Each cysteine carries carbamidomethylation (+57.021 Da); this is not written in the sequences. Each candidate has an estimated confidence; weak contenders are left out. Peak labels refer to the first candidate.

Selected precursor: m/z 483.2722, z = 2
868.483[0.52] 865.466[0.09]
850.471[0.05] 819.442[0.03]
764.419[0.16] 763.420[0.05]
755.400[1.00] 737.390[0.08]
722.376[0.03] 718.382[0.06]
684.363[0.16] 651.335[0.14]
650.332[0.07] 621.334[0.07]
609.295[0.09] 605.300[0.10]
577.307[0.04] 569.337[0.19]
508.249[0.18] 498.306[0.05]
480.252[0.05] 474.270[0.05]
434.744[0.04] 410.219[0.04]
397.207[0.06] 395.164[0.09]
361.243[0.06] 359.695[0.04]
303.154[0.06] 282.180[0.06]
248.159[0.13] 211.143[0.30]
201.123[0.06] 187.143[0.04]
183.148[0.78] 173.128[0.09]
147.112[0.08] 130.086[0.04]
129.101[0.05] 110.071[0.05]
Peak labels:
m/z 147.11: y1 +K
m/z 498.31: y4 +THI
m/z 569.34: y5 +A
m/z 755.40: y7 +EG
m/z 211.14: b2 +IP
m/z 397.21: b4 +EG
m/z 410.22: b8^2
m/z 129.10: y1-H2O
m/z 130.09: y1-NH3
m/z 737.39: y7-H2O
m/z 183.15: a2
m/z 474.27: precursor-H2O^2
m/z 110.07: imm. H
Rank 1: IPEGATHIK [uncertain]; alternatively PIEGATHIK [uncertain]
The order of two neighbouring residues is in doubt.
Measured neutral mass: 964.530 Da

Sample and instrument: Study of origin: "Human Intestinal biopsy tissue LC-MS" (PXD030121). The sample under study is from Homo sapiens. Sample conditions: material: colon biopsy tissue; clinical group: severe ulcerative colitis; treatment: none (no infliximab history). Proteolysis was carried out with trypsin. Fragmentation was carried out by HCD, with Orbitrap Exploris 480 as the instrument.